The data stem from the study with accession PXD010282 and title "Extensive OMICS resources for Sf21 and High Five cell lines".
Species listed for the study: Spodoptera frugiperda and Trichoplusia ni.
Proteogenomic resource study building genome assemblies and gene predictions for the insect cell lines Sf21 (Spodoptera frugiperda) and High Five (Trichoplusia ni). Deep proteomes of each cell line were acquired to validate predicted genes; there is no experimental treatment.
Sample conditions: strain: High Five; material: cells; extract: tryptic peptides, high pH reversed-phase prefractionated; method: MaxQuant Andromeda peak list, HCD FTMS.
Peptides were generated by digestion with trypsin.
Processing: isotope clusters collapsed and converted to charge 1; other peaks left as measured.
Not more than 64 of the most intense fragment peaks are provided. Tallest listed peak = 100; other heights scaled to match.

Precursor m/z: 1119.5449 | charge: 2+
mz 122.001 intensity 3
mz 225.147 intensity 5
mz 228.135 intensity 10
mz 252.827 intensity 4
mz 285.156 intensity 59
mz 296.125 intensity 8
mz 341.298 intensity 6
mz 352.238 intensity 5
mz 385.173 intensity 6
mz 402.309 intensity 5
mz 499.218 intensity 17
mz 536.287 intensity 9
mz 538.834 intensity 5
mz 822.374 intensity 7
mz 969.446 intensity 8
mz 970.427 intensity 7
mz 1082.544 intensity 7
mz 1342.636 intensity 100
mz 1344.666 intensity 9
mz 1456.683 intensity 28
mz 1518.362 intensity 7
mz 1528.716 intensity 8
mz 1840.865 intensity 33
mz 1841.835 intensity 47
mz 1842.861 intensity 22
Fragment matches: y4 (536.287), y7 +NGD (822.374), y8 +F (969.446), y9 +L (1082.544), y11 +PY (1342.636), y12 +N (1456.683), y16 (1840.865), b2 +LN (228.135), b3 +G (285.156), internal PSEA (385.173), internal PSEAN (499.218)
Peptide: LNGLPSEANPYLFNGDFVDR
Confidence in the match: fairly confident
Modified residues: none; Elemental formula: C101H148N26O32; Theoretical neutral mass: 2237.0753 Da; Precursor mass error: -0.0 ppm; Matched intensity: 67%; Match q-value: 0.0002; Protein: protein-serine/threonine phosphatase (LOC113504717, A0A7E5WQA3); Residues: 247-266; Precursor neutral mass: 2237.075 Da